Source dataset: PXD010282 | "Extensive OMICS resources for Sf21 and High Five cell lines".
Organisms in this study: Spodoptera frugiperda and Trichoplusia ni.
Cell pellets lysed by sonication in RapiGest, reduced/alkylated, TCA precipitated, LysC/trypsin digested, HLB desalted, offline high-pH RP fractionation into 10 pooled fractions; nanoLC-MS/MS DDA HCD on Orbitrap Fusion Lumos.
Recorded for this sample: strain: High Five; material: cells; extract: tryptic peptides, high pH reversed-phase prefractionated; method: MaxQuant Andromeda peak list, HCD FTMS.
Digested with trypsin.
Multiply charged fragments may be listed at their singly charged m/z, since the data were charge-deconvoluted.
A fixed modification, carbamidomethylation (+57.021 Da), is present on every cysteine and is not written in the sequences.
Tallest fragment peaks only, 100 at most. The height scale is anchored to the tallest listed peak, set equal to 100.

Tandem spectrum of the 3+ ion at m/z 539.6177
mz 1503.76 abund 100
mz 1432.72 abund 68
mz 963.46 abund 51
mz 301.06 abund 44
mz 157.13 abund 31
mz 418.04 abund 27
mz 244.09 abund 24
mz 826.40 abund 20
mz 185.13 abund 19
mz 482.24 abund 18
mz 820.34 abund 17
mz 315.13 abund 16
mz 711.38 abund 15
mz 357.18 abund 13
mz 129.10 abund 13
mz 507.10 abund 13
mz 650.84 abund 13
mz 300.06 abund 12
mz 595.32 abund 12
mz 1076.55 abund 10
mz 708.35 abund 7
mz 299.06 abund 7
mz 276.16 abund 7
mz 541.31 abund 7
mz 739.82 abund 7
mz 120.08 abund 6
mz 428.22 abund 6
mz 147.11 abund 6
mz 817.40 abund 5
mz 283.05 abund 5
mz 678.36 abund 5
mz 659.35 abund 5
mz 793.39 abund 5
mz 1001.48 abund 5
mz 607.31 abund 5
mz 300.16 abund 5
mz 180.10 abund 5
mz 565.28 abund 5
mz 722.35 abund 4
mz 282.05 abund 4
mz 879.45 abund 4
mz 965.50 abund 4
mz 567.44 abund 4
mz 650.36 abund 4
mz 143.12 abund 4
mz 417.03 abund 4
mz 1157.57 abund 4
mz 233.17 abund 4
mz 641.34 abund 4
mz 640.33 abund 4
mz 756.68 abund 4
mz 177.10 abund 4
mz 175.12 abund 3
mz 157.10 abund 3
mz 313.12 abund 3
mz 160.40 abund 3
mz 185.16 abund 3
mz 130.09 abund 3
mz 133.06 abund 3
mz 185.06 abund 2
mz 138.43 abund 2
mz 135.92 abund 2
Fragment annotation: 147.11 y1 +K, 276.16 y2 +E, 640.33 y5 +HQV, 711.38 y6 +A, 826.40 y7 +N(deam), 963.46 y8 +H, 482.24 y8^2, 1076.55 y9 +I, 595.32 y10^2 +L, 659.35 y11^2 +Q, 1432.72 y12 +D, 1503.76 y13 +A, 185.13 b2 +LA, 300.16 b3 +D, 428.22 b4 +Q, 541.31 b5 +L, 129.10 y1-H2O, 130.09 y1-NH3, 650.84 y11-NH3^2, 708.35 y12-NH3^2, 157.13 a2, 244.09 internal-DQ, 315.13 internal-ADQ, 357.18 internal-DQL
Call: LADQLIHN(deam)AHQVEK (prob. 0.99)
Theoretical neutral mass: 1615.8318 Da
Explained intensity: 65%
Backbone bonds with an ion: 11 of 13
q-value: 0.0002
Source protein: Vinculin (LOC113497872, A0A7E5VYM8)
Protein positions: 547-560
Observed mass: 1615.831 Da